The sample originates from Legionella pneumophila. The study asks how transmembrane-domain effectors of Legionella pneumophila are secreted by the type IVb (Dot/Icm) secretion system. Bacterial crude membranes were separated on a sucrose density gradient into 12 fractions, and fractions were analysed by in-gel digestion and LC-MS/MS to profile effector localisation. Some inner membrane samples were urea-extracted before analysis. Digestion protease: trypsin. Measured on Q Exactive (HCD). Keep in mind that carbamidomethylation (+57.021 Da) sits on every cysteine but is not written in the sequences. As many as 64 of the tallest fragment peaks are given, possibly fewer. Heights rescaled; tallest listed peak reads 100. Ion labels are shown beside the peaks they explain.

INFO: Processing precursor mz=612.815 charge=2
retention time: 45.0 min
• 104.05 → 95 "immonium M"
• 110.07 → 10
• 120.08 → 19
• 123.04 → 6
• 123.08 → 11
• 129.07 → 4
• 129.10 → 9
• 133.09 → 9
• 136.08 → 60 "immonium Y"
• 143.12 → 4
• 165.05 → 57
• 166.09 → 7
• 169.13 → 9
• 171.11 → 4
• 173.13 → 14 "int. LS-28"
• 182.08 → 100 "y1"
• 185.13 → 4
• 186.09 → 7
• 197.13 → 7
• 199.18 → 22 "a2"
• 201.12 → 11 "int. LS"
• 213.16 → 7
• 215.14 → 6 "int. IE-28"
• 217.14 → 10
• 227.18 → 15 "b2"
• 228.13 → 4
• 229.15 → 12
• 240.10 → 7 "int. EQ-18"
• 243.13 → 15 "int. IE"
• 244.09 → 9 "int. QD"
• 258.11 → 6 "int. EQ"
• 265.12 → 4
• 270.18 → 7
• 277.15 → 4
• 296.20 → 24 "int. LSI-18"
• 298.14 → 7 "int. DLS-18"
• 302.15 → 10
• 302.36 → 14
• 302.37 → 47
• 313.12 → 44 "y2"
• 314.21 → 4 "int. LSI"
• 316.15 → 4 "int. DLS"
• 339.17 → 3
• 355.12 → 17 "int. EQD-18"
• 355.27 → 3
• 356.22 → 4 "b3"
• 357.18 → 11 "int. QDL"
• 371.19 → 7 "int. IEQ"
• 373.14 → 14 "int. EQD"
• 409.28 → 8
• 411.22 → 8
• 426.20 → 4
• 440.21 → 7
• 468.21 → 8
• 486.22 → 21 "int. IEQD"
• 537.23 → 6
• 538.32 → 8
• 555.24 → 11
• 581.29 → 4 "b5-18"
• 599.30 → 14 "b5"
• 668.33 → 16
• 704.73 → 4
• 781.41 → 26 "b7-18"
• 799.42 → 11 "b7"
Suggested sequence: LIEQDLSIMY
Confidence: 50%
Alternatives: IIEQDLSIMY - 50%
These differ only by I and L, which have the same mass.
Precursor neutral mass: 1223.615 Da